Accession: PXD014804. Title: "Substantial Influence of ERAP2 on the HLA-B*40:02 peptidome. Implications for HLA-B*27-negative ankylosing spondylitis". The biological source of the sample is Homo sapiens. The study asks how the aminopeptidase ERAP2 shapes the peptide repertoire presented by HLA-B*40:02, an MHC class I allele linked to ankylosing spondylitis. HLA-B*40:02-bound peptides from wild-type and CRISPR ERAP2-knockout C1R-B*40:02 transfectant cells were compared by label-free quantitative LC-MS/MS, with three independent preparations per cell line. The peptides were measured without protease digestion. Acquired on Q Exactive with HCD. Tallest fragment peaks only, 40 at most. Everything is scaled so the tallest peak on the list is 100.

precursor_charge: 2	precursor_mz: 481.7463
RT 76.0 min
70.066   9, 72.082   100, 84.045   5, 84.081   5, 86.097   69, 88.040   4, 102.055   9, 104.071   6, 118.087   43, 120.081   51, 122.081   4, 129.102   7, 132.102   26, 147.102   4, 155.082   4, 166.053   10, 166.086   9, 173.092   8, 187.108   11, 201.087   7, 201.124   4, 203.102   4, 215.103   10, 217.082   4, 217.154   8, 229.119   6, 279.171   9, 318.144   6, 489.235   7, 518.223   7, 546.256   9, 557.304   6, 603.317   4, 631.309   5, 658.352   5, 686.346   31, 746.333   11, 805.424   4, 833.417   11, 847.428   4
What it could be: {"AEGPYIDVV": "firm, 99%"}
Mods: none | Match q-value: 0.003 | Taxon: Homo sapiens
Assignments:
| m/z | ion |
|---|---|
| 72.082 | V immonium |
| 86.097 | L/I immonium |
| 118.087 | y1 |
| 187.108 | internal DV-CO |
| 746.333 | b7 |
| 215.103 | internal DV |
| 102.055 | E immonium |
| 70.066 | P immonium |
| 217.154 | y2 |
| 173.092 | a2 |
| 489.235 | internal PYID |
| 518.223 | b5 |
| 201.087 | b2 |
| 318.144 | internal GPY |
| 229.119 | internal ID |
| 84.045 | E-H2O immonium |
| 631.309 | b6 |
| 201.124 | internal ID-CO |
| 88.040 | D immonium |
| 155.082 | internal GP |
| 603.317 | a6 |